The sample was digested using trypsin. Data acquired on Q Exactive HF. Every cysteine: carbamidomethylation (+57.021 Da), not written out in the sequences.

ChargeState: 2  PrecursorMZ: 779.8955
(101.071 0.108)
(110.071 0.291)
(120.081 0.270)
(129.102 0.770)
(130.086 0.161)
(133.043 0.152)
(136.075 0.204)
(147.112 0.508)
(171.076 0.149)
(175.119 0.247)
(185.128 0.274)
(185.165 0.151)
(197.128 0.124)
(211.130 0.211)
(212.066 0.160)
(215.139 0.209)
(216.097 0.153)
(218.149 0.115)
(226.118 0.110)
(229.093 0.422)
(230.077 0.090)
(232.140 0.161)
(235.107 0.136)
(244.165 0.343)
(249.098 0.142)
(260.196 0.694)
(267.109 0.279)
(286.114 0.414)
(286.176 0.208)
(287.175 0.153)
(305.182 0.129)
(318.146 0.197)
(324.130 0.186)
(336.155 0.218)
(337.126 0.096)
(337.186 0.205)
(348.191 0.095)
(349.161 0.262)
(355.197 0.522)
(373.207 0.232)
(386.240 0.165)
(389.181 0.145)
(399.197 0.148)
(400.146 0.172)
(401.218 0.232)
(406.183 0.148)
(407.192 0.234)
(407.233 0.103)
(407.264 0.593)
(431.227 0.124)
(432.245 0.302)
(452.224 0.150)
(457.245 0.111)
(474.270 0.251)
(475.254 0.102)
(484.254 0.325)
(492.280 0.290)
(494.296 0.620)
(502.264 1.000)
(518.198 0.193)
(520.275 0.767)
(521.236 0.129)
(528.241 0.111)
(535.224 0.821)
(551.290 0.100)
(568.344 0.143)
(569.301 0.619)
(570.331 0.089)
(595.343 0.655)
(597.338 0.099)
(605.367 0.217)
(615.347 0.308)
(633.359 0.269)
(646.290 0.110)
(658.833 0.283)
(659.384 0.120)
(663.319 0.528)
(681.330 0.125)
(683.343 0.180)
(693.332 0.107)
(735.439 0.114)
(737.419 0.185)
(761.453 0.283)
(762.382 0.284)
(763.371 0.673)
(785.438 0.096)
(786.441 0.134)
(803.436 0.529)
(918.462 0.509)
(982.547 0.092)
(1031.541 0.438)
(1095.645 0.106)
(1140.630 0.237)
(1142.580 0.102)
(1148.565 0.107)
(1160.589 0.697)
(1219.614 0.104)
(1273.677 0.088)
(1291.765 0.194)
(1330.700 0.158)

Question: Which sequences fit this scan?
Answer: NNGIEIDGSGVNTIR
Confidence in the match: 99%

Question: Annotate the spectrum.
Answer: 175.119 = y1, 659.384 = y6, 803.436 = y8, 918.462 = y9, 1031.541 = y10, 1160.589 = y11, 1273.677 = y12, 1330.700 = y13, 229.093 = b2, 286.114 = b3, 399.197 = b4, 528.241 = b5, 1142.580 = y11-H2O, 212.066 = b2-NH3